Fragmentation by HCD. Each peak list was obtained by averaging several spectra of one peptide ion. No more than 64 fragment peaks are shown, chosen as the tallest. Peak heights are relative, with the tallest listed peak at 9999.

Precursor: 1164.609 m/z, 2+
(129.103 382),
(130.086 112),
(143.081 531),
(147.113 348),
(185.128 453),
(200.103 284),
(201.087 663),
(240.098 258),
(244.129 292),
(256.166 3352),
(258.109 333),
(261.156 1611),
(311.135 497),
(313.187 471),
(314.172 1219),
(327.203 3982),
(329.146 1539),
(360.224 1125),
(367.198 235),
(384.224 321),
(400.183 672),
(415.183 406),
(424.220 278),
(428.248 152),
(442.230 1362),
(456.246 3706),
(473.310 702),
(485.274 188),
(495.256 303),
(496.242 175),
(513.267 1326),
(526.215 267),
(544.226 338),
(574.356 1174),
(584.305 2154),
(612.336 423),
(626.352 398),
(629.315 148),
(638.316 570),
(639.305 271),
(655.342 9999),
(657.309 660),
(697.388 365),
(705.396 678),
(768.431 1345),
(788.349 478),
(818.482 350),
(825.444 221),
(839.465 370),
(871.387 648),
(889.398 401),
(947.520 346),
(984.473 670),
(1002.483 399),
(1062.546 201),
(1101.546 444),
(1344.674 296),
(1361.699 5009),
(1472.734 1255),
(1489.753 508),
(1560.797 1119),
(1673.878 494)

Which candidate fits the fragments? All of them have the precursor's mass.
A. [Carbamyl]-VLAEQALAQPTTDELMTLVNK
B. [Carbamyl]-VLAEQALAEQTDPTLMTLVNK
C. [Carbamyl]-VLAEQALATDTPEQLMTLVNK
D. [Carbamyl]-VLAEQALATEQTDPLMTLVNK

A
Series b and y, matched ions: 21 for A, 18 for B, 18 for C and 18 for D.

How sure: confident
Ions assigned: 147.113 y(1); 261.156 y(2); 360.224 y(3); 473.310 y(4); 574.356 y(5); 705.396 y(6); 818.482 y(7); 947.520 y(8); 1062.546 y(9); 1361.699 y(12); 1489.753 y(13); 1560.797 y(14); 1673.878 y(15); 143.081 b(1); 256.166 b(2); 327.203 b(3); 456.246 b(4); 584.305 b(5); 655.342 b(6); 768.431 b(7); 839.465 b(8); 129.103 y(1)-H2O; 130.086 y(1)-NH3; 244.129 y(2)-NH3; 1344.674 y(12)-NH3; 1472.734 y(13)-NH3; 638.316 b(6)-NH3; 428.248 a(4); 185.128 internal LA; 200.103 internal QA; 201.087 internal AE; 240.098 internal EQ-H2O; 258.109 internal EQ; 311.135 internal AEQ-H2O; 313.187 internal QAL; 314.172 internal LAE; 329.146 internal AEQ; 384.224 internal QALA; 400.183 internal AEQA; 415.183 internal PTTD; 442.230 internal LAEQ; 544.226 internal PTTDE; 657.309 internal PTTDEL